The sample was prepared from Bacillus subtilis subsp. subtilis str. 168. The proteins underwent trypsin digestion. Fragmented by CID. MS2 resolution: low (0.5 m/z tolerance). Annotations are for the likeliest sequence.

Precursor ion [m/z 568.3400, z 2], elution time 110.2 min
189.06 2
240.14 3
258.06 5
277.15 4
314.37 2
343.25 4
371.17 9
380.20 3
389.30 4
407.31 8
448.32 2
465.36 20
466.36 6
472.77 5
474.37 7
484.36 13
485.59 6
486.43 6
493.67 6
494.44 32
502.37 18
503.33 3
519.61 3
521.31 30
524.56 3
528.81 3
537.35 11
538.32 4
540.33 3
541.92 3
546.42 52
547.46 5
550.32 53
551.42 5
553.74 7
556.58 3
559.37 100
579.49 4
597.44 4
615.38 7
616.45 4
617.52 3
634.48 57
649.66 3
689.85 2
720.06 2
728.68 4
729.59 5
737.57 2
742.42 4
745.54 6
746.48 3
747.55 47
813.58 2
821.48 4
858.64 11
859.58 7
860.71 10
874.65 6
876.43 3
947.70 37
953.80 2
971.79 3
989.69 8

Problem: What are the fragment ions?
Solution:
| m/z | ion |
|---|---|
| 371.17 | b4-H2O |
| 407.31 | y3 |
| 465.36 | y8-H2O 2+ |
| 484.36 | b5-H2O |
| 502.37 | b5 |
| 521.31 | y4 |
| 559.37 | parent-H2O 2+ |
| 597.44 | b6-H2O |
| 615.38 | b6 |
| 634.48 | y5 |
| 747.55 | y6 |
| 858.64 | b8-H2O |
| 860.71 | y7 |
| 947.70 | y8 |
| 989.69 | b9 |

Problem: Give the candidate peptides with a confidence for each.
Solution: STSLLINFLK
Match confidence: 0.99

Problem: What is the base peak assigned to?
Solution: Identity of m/z 559.37: parent-H2O 2+ - the whole peptide after loss of water.